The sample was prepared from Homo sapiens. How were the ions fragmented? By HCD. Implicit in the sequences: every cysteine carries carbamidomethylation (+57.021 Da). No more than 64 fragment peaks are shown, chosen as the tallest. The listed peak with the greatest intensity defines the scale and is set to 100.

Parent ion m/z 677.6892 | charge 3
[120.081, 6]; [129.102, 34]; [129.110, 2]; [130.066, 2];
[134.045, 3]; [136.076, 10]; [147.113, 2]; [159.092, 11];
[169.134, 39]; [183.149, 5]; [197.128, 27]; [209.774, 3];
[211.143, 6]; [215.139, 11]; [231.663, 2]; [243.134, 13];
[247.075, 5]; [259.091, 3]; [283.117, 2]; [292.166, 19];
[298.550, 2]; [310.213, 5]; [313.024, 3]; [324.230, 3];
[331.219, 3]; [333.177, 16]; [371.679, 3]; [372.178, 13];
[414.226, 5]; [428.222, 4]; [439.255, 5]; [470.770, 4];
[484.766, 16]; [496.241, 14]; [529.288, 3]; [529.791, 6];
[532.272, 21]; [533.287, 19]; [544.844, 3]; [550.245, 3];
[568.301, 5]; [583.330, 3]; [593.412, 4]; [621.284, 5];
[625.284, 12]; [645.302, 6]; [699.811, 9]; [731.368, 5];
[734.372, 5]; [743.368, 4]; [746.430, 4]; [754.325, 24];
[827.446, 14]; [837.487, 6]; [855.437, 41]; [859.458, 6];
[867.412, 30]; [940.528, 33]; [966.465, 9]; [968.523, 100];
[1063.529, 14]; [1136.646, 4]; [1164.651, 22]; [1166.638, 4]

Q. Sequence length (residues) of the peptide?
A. Peptide length = 17 residues.

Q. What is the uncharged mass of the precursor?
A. 2030.046 Da; that is (m/z − 1.00728) times 3.

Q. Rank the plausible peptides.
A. MDELRPLIPVLEEYKAD 99%

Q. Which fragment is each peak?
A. 134.045 = y1; 136.076 = imm. Y; 169.134 = internal-PV-CO; 183.149 = internal-PL-CO; 197.128 = internal-PV; 211.143 = internal-PL; 215.139 = internal-EL-CO; 243.134 = internal-EL; 247.075 = b2; 259.091 = internal-EE; 292.166 = internal-YK; 310.213 = internal-IPV; 324.230 = internal-PLI; 333.177 = y3; 371.679 = b6(2+); 372.178 = internal-LEE; 428.222 = b7(2+); 439.255 = internal-PVLE; 484.766 = b8(2+); 496.241 = y4; 532.272 = y9(2+); 533.287 = b9(2+); 568.301 = internal-PVLEE; 625.284 = y5; 645.302 = b5; 754.325 = y6; 827.446 = a7; 855.437 = b7; 867.412 = y7; 940.528 = a8; 966.465 = y8; 968.523 = b8; 1063.529 = y9; 1136.646 = a10; 1164.651 = b10

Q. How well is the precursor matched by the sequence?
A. Theory gives m/z 677.6871; the error is then +3.1 ppm.

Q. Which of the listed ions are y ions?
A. y1, y3, y4, y5, y6, y7, y8 and y9.